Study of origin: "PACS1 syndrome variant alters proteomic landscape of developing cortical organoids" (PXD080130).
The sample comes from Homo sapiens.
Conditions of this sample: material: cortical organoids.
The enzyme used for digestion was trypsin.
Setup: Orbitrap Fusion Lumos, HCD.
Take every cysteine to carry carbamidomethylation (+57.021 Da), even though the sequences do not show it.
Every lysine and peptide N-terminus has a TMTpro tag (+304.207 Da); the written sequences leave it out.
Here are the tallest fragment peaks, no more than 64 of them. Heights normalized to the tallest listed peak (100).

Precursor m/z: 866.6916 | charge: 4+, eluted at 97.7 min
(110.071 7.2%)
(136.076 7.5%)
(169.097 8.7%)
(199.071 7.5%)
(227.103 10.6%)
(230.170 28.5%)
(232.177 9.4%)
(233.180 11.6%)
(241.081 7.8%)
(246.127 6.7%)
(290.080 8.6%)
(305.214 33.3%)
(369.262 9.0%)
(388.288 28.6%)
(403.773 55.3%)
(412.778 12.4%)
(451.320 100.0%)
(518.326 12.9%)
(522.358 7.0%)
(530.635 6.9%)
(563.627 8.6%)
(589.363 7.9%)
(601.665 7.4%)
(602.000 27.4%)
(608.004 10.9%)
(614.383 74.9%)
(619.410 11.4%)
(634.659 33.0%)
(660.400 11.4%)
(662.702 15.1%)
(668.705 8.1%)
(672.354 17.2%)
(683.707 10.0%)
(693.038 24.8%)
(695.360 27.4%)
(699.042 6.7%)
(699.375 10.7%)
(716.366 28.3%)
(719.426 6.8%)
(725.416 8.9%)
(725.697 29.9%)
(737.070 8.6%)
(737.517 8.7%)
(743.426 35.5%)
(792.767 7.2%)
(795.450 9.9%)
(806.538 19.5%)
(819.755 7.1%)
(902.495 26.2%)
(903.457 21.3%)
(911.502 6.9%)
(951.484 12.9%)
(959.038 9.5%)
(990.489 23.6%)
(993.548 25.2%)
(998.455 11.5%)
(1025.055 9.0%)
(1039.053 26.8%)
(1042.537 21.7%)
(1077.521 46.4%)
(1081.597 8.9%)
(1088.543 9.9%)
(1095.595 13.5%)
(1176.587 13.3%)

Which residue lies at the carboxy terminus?
Lysine (K).

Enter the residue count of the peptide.
Its length is 21 residues.

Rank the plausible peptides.
KS[Phospho]PSEARQDVDLCLVSSCEYK
Certainty: 95%

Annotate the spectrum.
y1 (451.320) | y2 (614.383) | y3 (743.426) | y4 (903.457) | y5 (990.489) | y6 (1077.521) | y7 (1176.587) | y15^2+ (1088.543) | b1 (737.517) | b1^2+ (369.262) | b11^2+ (951.484) | b11^3+ (634.659) | b12^3+ (672.354) | b13^3+ (725.697) | y3-18 (725.416) | b2-98 (806.538) | b2-98^2+ (403.773) | b9-98^2+ (795.450) | b11-98^2+ (902.495) | b12-98^2+ (959.038) | b13-98^2+ (1039.053) | b14-98^2+ (1095.595) | int CE (290.080) | imm Y (136.076) | cleaved tag (305.214)

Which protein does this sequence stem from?
Microtubule-associated protein 1B (MAP1B, P46821), residues 2071 to 2091.

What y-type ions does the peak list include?
y1, y2, y3, y4, y5, y6, y7 and y15.